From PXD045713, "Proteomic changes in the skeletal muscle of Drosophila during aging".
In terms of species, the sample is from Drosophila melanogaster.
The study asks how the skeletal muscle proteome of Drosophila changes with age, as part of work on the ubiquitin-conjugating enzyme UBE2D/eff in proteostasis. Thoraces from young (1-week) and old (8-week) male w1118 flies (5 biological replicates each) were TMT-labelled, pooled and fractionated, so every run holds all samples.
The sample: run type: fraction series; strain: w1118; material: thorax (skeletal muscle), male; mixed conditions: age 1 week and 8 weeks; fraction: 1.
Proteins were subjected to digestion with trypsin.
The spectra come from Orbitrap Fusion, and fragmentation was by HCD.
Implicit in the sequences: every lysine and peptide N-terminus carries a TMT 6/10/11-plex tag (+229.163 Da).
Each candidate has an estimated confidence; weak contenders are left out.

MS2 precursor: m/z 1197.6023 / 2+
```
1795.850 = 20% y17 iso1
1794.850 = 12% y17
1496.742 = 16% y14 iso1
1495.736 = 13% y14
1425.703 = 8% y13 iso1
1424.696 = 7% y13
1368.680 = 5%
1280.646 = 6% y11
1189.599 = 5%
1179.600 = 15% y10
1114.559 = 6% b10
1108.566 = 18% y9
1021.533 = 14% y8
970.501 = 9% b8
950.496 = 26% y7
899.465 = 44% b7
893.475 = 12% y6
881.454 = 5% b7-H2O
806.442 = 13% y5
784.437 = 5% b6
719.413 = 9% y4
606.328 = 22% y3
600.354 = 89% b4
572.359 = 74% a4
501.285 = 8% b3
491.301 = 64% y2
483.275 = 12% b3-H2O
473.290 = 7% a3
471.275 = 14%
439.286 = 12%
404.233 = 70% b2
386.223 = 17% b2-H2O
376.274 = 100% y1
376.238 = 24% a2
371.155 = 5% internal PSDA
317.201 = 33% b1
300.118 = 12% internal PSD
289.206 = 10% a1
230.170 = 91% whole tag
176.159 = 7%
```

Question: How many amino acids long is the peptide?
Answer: Its length is 21 residues.

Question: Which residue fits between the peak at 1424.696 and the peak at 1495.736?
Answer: A residue mass of 71.037, that of alanine (A), matches the observed gap of 71.040.

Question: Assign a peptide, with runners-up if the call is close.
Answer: SSPVPSDAGSTASAGSSIDDK - 0.99

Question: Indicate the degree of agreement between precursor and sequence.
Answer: Compared with the calculated m/z (1197.6055), the error amounts to -2.6 ppm.

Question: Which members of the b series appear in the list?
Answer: b1, b2, b3, b4, b6, b7, b8 and b10.